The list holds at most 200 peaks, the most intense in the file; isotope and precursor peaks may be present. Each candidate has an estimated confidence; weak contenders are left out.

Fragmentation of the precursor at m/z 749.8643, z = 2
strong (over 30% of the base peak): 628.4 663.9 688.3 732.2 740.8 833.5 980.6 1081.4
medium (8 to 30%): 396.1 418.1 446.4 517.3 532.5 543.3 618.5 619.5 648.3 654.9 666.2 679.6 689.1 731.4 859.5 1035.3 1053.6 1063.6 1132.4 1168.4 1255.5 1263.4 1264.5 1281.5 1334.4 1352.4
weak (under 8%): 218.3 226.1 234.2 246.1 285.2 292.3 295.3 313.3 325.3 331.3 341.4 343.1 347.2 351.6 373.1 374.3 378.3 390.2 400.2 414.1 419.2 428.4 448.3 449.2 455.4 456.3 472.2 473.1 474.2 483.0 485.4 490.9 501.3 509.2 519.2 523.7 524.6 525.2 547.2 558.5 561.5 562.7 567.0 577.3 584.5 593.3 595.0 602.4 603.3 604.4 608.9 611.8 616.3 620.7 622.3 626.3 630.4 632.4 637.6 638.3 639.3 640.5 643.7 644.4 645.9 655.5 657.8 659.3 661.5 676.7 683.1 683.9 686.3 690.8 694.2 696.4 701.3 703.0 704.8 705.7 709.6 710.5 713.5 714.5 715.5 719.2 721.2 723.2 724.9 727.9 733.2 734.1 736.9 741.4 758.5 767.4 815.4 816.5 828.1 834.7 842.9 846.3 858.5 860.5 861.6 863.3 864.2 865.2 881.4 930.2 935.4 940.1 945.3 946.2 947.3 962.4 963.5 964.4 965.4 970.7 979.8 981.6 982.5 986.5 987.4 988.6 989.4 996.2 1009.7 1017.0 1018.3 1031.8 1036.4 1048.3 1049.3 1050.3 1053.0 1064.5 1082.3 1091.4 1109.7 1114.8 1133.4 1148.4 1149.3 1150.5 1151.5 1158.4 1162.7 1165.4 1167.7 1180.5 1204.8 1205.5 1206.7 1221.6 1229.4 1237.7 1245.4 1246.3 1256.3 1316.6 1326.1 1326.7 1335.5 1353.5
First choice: ATAC[Propionamide]TFTNTADLAK, 0.45; ATAC[Propionamide]TFTNTADIAK, 0.45
The sequence fits with Ile and with Leu.
Observed mass: 1497.714 Da
Identified fragments, assuming the first: 226.1 [b3-H2O], 331.3 [y3], 390.2 [a4], 400.2 [b4-H2O], 418.1 [b4], 419.2 [b4+i], 446.4 [y4], 501.3 [b5-H2O], 517.3 [y5], 519.2 [b5], 618.5 [y6], 628.4 [y11²⁺], 638.3 [a6], 648.3 [b6-H2O], 654.9 [y12-H2O²⁺], 663.9 [y12²⁺], 666.2 [b6], 732.2 [y7], 733.2 [y7+i], 740.8 [p-H2O²⁺], 767.4 [b7], 815.4 [y8-H2O], 833.5 [y8], 834.7 [y8+i], 863.3 [b8-H2O], 881.4 [b8], 962.4 [y9-H2O], 964.4 [b9-H2O], 965.4 [b9-H2O+i], 980.6 [y9], 981.6 [y9+i], 982.5 [b9], 1035.3 [b10-H2O], 1063.6 [y10-H2O], 1081.4 [y10], 1082.3 [y10+i], 1150.5 [b11-H2O], 1168.4 [b11], 1255.5 [y11], 1263.4 [b12-H2O], 1281.5 [b12], 1334.4 [b13-H2O], 1352.4 [b13], 1353.5 [b13+i]

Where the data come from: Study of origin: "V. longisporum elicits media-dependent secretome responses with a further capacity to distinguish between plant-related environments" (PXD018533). Organism(s): Verticillium longisporum. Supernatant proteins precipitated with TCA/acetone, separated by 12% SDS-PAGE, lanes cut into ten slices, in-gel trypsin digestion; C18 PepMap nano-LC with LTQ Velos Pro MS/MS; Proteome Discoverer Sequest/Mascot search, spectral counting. enzyme=trypsin. Acquired on LTQ Orbitrap Velos with CID. Low-resolution MS/MS; allow 0.5 m/z on fragment masses.